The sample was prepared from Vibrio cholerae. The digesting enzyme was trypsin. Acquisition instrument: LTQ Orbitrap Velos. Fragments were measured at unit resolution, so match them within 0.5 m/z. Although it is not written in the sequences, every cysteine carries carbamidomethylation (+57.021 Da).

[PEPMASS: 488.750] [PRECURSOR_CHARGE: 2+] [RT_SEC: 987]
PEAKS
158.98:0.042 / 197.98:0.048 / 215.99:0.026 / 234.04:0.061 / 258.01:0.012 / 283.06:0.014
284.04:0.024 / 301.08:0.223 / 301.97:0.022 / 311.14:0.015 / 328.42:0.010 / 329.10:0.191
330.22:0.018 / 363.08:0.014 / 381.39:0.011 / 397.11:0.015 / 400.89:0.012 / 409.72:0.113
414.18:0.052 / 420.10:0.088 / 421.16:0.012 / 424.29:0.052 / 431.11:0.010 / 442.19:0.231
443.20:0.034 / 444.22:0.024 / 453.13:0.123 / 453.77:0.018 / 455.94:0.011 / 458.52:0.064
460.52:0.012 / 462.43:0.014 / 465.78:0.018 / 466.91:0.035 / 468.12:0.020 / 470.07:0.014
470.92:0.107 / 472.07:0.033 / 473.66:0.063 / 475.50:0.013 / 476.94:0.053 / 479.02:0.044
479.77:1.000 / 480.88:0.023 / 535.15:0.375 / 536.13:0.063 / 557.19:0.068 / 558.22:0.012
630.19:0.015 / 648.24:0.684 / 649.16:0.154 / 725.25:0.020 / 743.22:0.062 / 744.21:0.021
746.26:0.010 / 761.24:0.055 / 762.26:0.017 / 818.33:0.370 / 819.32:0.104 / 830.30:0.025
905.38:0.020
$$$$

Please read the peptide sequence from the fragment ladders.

The neutral mass of the precursor (m/z 488.750, 2+) is 975.485 Da.

y series (read from the C-terminus; start 19.018, water plus a proton):
y2 234.04: +215.02 = tentatively K/Q + S, or N + T, order unknown
y ion 420.10: +186.06 = tentatively W, or A + D, or E + G, or S + V, order unknown
y ion 535.15: +115.05 = D
y ion 648.24: +113.09 = L/I
y ion 761.24: +113.00 = L/I
y ion 818.33: +57.09 = G
Remainder from the last y ion to MH+: 158.16 = tentatively A + S, or G + T, order unknown

For the b series, read from the N-terminus and start from a proton (1.007):
b2 158.98: +157.97 = tentatively A + S, or G + T, order unknown
b4 329.10: +170.12 = tentatively A + V, or G + L/I, order unknown
b5 442.19: +113.09 = L/I
b6 557.19: +115.00 = D
b ion 743.22: +186.03 = tentatively W, or A + D, or E + G, or S + V, order unknown
b ion 830.30: +87.08 = S
The gap from the last b ion to the whole peptide (MH+, less water) is 128.18, which corresponds to K/Q

Sequence with mass gaps: [gap 157.97]GLLD[gap 186.03]S(K/Q). Mass does not tell L from I, so L stands for either.

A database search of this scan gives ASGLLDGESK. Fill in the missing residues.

AS weighs 158.069, for the gap of 157.97.
GE weighs 186.064, for the gap of 186.03.
The peptide's calculated mass is 975.487 Da.

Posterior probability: 99%
Marked peaks: 158.98 = b2; 197.98 = b3-H2O; 234.04 = y2; 301.08 = a4; 329.10 = b4; 409.72 = y8²⁺; 414.18 = a5; 420.10 = y4; 421.16 = y4 13C; 424.29 = b5-H2O; 442.19 = b5; 443.20 = b5 13C; 453.13 = y9²⁺; 479.77 = precursor-H2O²⁺; 535.15 = y5; 536.13 = y5 13C; 557.19 = b6; 558.22 = b6 13C; 648.24 = y6; 649.16 = y6 13C; 743.22 = b8; 761.24 = y7; 762.26 = y7 13C; 818.33 = y8; 819.32 = y8 13C; 830.30 = b9